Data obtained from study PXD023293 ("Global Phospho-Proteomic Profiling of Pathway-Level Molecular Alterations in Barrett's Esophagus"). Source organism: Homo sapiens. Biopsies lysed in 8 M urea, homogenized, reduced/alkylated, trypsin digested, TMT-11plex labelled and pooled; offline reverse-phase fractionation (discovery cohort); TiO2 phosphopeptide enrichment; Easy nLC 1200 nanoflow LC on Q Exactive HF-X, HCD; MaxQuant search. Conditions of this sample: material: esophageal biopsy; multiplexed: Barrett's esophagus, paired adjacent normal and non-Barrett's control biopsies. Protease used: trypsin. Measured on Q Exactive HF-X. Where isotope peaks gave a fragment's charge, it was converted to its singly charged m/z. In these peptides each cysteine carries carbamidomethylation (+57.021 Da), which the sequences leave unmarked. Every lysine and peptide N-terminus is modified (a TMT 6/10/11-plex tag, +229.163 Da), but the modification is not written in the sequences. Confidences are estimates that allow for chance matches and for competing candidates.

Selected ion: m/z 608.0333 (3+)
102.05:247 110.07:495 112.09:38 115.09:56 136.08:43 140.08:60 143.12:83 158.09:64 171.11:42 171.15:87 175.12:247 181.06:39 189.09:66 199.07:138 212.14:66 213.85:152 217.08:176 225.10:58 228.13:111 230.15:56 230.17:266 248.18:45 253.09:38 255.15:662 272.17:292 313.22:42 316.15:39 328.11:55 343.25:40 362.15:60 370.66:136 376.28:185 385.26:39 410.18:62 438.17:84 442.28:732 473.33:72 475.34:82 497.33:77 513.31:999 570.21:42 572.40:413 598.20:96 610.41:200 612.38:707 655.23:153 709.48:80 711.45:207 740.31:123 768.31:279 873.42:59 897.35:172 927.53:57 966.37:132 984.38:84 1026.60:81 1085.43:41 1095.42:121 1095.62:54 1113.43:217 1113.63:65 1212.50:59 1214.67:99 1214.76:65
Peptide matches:
1) GPLLVSTESHPVK [0.99]
Modified residues: only the fixed ones | Formula: C77[13C]8H142N18[15N]2O23 | Monoisotopic mass: 1821.0766 Da | Intensity explained: 23% | Bonds covered: 8 of 12 | Protein: Ribosomal RNA-processing protein 7 homolog A (RRP7A, Q9Y3A4) | Species: Homo sapiens | Precursor neutral mass: 1821.078 Da | Order taken from the database: G1-L3, S6-E8
Fragment ions: 102.05 E immonium | 110.07 H immonium | 230.17 intact tag | 376.28 y1 | 475.34 y2 | 497.33 b3 | 572.40 y3 | 610.41 b4 | 709.48 b5 | 1026.60 b8 | 1095.62 b9-H2O | 1113.63 b9